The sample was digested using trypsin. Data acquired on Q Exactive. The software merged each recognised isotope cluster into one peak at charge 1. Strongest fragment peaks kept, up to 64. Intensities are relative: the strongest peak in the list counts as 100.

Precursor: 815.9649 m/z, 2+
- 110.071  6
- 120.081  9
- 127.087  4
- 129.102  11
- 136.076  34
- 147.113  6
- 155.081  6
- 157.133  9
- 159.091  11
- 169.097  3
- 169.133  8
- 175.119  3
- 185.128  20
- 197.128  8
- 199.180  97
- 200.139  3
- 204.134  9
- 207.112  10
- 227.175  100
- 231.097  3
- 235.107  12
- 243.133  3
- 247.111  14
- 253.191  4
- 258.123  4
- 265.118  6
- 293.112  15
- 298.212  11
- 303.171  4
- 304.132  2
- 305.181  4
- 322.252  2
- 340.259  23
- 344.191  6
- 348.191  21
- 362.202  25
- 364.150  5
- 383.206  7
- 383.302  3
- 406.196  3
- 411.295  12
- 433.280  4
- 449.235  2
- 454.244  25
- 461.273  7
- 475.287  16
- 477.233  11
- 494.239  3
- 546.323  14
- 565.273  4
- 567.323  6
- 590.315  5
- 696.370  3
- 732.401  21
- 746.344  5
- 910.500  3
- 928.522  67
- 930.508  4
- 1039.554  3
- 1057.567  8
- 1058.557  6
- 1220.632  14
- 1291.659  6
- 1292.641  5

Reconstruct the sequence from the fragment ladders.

With m/z 815.9649 and charge 2+, the precursor has a neutral mass of 1629.915 Da.

y series, C-terminal end first, starting from the mass of water plus a proton (19.018):
y1 147.113: +128.095 = K
y2 204.134: +57.021 = G
y3 305.181: +101.047 = T
y4 362.202: +57.021 = G
y5 475.287: +113.085 = L/I
y6 546.323: +71.036 = A
y7 732.401: +186.078 = W
y9 928.522: +196.121 = a gap, perhaps P + V
y10 1057.567: +129.045 = E
y11 1220.632: +163.065 = Y
y12 1291.659: +71.027 = A
MH+ exceeds the last y ion by 339.26, corresponding to an open gap

We read the b series from the N-terminus, starting from a proton (1.007):
b2 227.175: +226.168 = a mass that would fit L/I + L/I
b3 340.259: +113.084 = L/I
b4 411.295: +71.036 = A

From these steps alone: (226.168 Da)LAYE(196.121 Da)WALGTGK. Each L may be isoleucine.

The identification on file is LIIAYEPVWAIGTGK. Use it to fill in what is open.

226.168: LI, 226.168 by calculation
196.121: PV, 196.121 by calculation
The peptide's calculated mass is 1629.913 Da.

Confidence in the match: 99%
Interpreted peaks:
- y1-18, 129.102
- immonium Y, 136.076
- y1, 147.113
- int. IA-28, 157.133
- immonium W, 159.091
- int. PV-28, 169.133
- int. IA, 185.128
- int. PV, 197.128
- a2, 199.180
- y2, 204.134
- int. AY-28, 207.112
- b2, 227.175
- int. AY, 235.107
- int. WA, 258.123
- int. YE-28, 265.118
- int. YE, 293.112
- int. IIA, 298.212
- y3, 305.181
- b3-18, 322.252
- b3, 340.259
- y4-18, 344.191
- int. IAY, 348.191
- y4, 362.202
- int. AYE, 364.150
- int. PVW, 383.206
- a4, 383.302
- b4, 411.295
- int. PVWA, 454.244
- int. IIAY, 461.273
- y5, 475.287
- int. IAYE, 477.233
- y6, 546.323
- y7, 732.401
- y9, 928.522
- y10-18, 1039.554
- y10, 1057.567
- y11, 1220.632
- y12, 1291.659